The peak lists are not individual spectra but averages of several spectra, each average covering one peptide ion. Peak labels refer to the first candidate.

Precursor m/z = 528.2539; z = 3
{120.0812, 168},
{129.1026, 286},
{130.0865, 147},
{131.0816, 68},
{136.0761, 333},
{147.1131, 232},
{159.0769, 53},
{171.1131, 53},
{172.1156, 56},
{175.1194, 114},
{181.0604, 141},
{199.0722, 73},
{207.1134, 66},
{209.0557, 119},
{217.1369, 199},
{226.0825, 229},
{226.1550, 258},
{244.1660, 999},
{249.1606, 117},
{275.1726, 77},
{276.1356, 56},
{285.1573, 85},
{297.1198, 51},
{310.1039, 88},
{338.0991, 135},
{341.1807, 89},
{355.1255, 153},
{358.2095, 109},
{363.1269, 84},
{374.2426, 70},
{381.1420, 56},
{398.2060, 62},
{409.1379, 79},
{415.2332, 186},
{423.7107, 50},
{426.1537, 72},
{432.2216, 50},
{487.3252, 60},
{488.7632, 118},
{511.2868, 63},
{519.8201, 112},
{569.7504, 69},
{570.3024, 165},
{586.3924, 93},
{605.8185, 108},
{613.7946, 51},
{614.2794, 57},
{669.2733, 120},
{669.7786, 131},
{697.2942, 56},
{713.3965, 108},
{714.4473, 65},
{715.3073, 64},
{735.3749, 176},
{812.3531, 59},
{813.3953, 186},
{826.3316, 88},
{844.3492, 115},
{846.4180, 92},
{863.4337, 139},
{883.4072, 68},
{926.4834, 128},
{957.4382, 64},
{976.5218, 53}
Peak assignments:
  735.3749 y7
  863.4337 y8
  432.2216 y8^2
  976.5218 y9
  488.7632 y9^2
  570.3024 y10^2
  605.8185 y11^2
  846.4180 y8-NH3
  423.7107 y8-NH3^2
  226.0825 b2-H2O
  355.1255 b3-H2O
  285.1573 int(LGN)
  136.0761 imm Y
Best hit: ENEAYLQGQLGNPK with a sodium ion in place of a proton (+21.982 Da); the site is not settled
Probability: 0.90

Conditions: Species: Escherichia coli. Spectra were acquired by HCD fragmentation.